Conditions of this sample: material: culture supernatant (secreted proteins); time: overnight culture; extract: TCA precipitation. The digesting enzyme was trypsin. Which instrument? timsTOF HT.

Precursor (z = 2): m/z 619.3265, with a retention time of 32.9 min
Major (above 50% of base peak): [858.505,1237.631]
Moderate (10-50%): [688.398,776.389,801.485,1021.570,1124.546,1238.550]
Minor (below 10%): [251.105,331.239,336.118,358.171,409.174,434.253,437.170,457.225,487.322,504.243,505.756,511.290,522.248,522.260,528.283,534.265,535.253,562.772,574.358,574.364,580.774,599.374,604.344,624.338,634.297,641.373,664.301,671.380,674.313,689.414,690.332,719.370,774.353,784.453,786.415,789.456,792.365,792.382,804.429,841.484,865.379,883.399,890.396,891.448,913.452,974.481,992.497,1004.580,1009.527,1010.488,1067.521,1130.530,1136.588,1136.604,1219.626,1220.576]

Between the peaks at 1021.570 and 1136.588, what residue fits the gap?
A difference of 115.018 is observed; it matches aspartate (D), residue mass 115.027.

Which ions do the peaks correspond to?
y3 331.239 | internal DYG 336.118 | internal NSGV 358.171 | a4 409.174 | b4 437.170 | y5 487.322 | y10(2+) 511.290 | y6 574.358 | b6 664.301 | y7-NH3 671.380 | y7 688.398 | y8-NH3 784.453 | y8 801.485 | y9-NH3 841.484 | y9 858.505 | b9-NH3 890.396 | y10 1021.570 | y11 1136.588

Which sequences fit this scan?
* TDYGLNSGVIAK: 99%

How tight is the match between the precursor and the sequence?
That is an error of +2.8 ppm, since the calculated m/z is 619.3248.

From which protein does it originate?
PDZ domain-containing protein (D1632_03765, A0A3M7LEG4), residues 435 to 446.

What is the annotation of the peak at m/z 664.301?
That's b6 at m/z 664.301, in other words the first 6 residues (TDYGLN), charge 1+.